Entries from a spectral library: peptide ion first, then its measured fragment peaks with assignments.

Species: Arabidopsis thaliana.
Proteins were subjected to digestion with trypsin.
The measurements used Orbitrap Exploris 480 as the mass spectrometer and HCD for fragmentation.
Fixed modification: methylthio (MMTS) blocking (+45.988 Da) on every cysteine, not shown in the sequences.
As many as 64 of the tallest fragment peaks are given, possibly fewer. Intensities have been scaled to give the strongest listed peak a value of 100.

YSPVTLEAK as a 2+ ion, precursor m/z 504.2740
120.081 6
129.103 18 = y1-H2O
130.066 3
130.087 7 = y1-NH3
136.076 78 = immonium Y
147.113 15 = y1
159.092 11
159.113 100
167.082 3
169.134 41
175.087 4
175.120 10
178.087 19
185.093 3
185.165 3
186.089 3
187.108 58
187.119 4
187.145 5
197.129 15
201.124 17 = y2-NH3
215.140 4
218.151 20 = y2
223.109 46 = a2
227.290 12
229.119 16
237.124 4
248.140 3
251.103 17 = b2
280.167 5 = int. PVT-H2O
286.177 11
288.134 6
298.177 9 = int. PVT
302.148 2
319.173 7
329.183 5 = y3-H2O
344.182 5 = int. TLE
347.194 6 = y3
370.222 6 = y7-H2O(2+)
379.228 52 = y7(2+)
393.251 4
406.206 27
411.262 7 = int. PVTL
415.220 4 = int. TLEA
422.746 4 = y8(2+)
460.280 10 = y4
494.763 3
495.271 3 = precursor-H2O(2+)
512.311 3
540.304 15 = int. PVTLE
560.280 6
561.326 53 = y5
592.286 67
611.343 7 = int. PVTLEA
660.395 29 = y6
664.364 3
703.320 8
721.329 52
731.407 4
757.365 4
757.448 52 = y7
820.397 68
844.482 8 = y8
854.463 4
Confidence: 99%

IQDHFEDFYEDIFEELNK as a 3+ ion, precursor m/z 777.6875
120.081 68 = immonium F
128.878 5
129.103 14 = y1-H2O
130.087 5 = y1-NH3
136.076 100 = immonium Y
139.394 6
142.931 5
147.113 12 = y1
174.431 5
201.124 9 = int. DI-CO
202.716 5
226.119 6
227.292 66
227.308 7
227.320 5
229.118 6 = int. DI
245.078 7 = int. ED
249.124 7 = int. FE-CO
261.157 21 = y2
265.121 5 = int. YE-CO
277.120 12 = int. FE
283.145 7
293.115 12 = int. YE
339.167 6 = b3-H2O
340.150 5 = b3-NH3
357.216 5 = y3-NH3
374.241 16 = y3
390.203 6 = y6(2+)
406.162 18 = int. FEE
408.142 14 = int. YED
415.109 5
443.192 7 = b7(2+)
502.729 9
503.284 18 = y4
584.262 7
613.318 5
632.328 30 = y5
641.301 9 = b5
762.363 6 = y6-NH3
770.350 11 = b6
779.395 52 = y6
885.375 50 = b7
892.485 14 = y7
893.476 7
920.364 6
992.496 6
1004.454 14 = a8
1007.509 19 = y8
1032.445 58 = b8
1136.552 15 = y9
1167.508 7 = a9
1195.511 17 = b9
1439.588 17 = b11
Confidence: 99%

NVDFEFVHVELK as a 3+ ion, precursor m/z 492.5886
120.081 71 = immonium F
127.087 21
129.102 24 = y1-H2O
130.087 17 = y1-NH3
141.103 26
147.113 30 = y1
152.071 6
159.092 5
169.098 28
175.120 5
186.124 100 = a2
187.108 6 = int. VD-CO
187.145 7
197.093 5 = b2-NH3
214.119 12 = b2
215.103 4 = int. VD
215.140 4
219.150 4
227.287 11
227.303 13
235.108 76 = int. DF-CO
237.136 11 = int. VH
249.125 8 = int. FE-CO
260.198 25 = y2
263.104 27 = int. DF
277.119 14 = int. FE
295.094 7
313.189 8 = y5(2+)
336.204 4 = int. VHV
348.169 6 = int. HVE-H2O
362.723 5 = y6(2+)
366.177 10 = int. HVE
371.230 7 = y3-H2O
372.158 9
384.203 6 = int. FVH
389.241 12 = y3
392.147 21 = int. DFE
436.256 11 = y7(2+)
457.904 8
458.239 10
477.706 7
479.263 7 = int. HVEL
481.238 12
483.273 5 = int. FVHV
488.311 13 = y4
500.779 8 = y8(2+)
513.248 4 = int. EFVH
539.217 4 = int. DFEF
571.205 4
574.313 6 = y9(2+)
574.814 7 = y9(2+) M+1
591.307 4
612.317 10
625.368 39 = y5
631.828 10 = y10(2+)
723.345 4
724.438 24 = y6
741.360 6
775.345 7
871.506 26 = y7
874.415 4
982.539 7 = y8-H2O
1000.550 19 = y8
1003.458 8
Confidence: 99%

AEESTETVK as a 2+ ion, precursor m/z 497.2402
129.103 5 = y1-H2O
130.050 1
130.087 5 = y1-NH3
138.056 2
139.586 1
143.082 1
147.113 14 = y1
151.636 1
155.082 21
156.066 2
171.077 3
173.093 100 = a2
195.077 3
199.072 3
201.087 58 = b2
209.512 1
213.088 5 = int. TE-H2O
227.288 5
227.304 6
231.099 5 = int. TE
241.083 4
246.183 9 = y2
280.158 2 = y5-H2O(2+)
282.110 2
289.165 2 = y5(2+)
300.120 4
330.130 4 = b3
332.680 2 = y6(2+)
347.229 12 = y3
361.180 2
370.188 2
383.160 2
393.143 3
401.168 5
411.153 3
413.203 2
419.179 3 = int. STET
429.162 3
443.712 1
447.174 2 = int. EEST
458.262 2 = y4-H2O
476.178 2
476.273 10 = y4
482.226 2
491.724 1
500.236 4
512.201 7
530.211 10
548.223 4
550.314 1
577.320 14 = y5
604.166 1
611.268 4
629.278 3
646.345 3 = y6-H2O
664.353 44 = y6
775.384 18 = y7-H2O
793.396 77 = y7
904.430 7 = y8-H2O
922.438 8 = y8
Confidence: 99%

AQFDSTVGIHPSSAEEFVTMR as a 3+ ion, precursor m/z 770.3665
120.081 13 = immonium F
155.082 4
157.098 3 = int. VG
166.050 13
172.109 7 = a2
175.119 8 = y1
183.077 40 = b2-NH3
200.104 62 = b2
214.053 3
227.287 9
227.303 14
235.120 5 = int. HP
249.092 3
263.104 4 = int. FD
290.161 3
302.150 3
308.173 8 = int. GIH
345.179 3 = int. STVG
374.136 3
407.208 5 = y3
407.241 4 = int. VGIH
433.172 4
460.208 3
506.278 3 = y4
589.266 3
595.322 5
627.298 6 = y11(2+)
627.799 6 = y11(2+) M+1
653.347 5 = y5
686.822 6 = y12-H2O(2+)
687.322 9 = y12-H2O(2+) M+1
695.827 13 = y12(2+)
710.349 8
749.043 3
780.878 9 = y14(2+)
829.419 5
830.414 12 = y15(2+)
842.950 3
857.416 11
877.494 3
880.939 6 = y16(2+)
906.445 3
911.435 3 = y7
915.974 5
924.453 16 = y17(2+)
972.997 3
973.482 3
981.967 12 = y18(2+)
982.467 26 = y8
1030.010 4
1030.510 11
1047.004 4
1055.503 36 = y19(2+)
1069.505 4 = y9
1102.509 3
1111.024 5 = y20-NH3(2+)
1156.534 7 = y10
1157.540 7 = y10 M+1
1235.578 3 = y11-H2O
1253.586 100 = y11
1390.647 24 = y12
1503.735 3 = y13
1560.759 5 = y14
1561.754 7 = y14 M+1
Confidence: 99%